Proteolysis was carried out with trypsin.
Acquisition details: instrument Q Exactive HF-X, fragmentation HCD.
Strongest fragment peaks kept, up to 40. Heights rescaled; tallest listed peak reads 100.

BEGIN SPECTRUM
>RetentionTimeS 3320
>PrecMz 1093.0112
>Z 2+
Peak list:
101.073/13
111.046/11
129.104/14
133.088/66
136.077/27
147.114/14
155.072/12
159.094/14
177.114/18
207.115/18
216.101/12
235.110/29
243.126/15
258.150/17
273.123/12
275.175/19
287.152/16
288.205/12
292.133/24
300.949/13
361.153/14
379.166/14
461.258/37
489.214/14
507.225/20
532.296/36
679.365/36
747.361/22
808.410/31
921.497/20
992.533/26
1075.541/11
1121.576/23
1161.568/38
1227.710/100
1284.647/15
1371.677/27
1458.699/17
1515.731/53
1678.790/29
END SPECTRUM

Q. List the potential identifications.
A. YAGSQYGSSYEALEFAWQK
How sure: very strong

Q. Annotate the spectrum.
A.
101.073 imm. Q
129.104 y(1)-18
136.077 imm. Y
147.114 y(1)
159.094 imm. W
207.115 a(2)
216.101 internal-SQ
235.110 b(2)
258.150 y(2)-17
273.123 internal-GSQ
275.175 y(2)
292.133 b(3)
361.153 b(4)-18
379.166 b(4)
461.258 y(3)
489.214 b(5)-18
507.225 b(5)
532.296 y(4)
679.365 y(5)
808.410 y(6)
921.497 y(7)
992.533 y(8)
1121.576 y(9)
1284.647 y(10)
1371.677 y(11)
1458.699 y(12)
1515.731 y(13)
1678.790 y(14)

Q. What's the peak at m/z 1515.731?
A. The ion at m/z 1515.731 is y(13), corresponding to the last 13 residues (GSSYEALEFAWQK), charge 1+.

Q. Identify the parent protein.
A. AAA family ATPase (KII88_07360, A0AB35G0P0, Leuconostoc gelidum), residues 70 to 88.

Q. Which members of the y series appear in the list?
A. y1, y2, y3, y4, y5, y6, y7, y8, y9, y10, y11, y12, y13 and y14.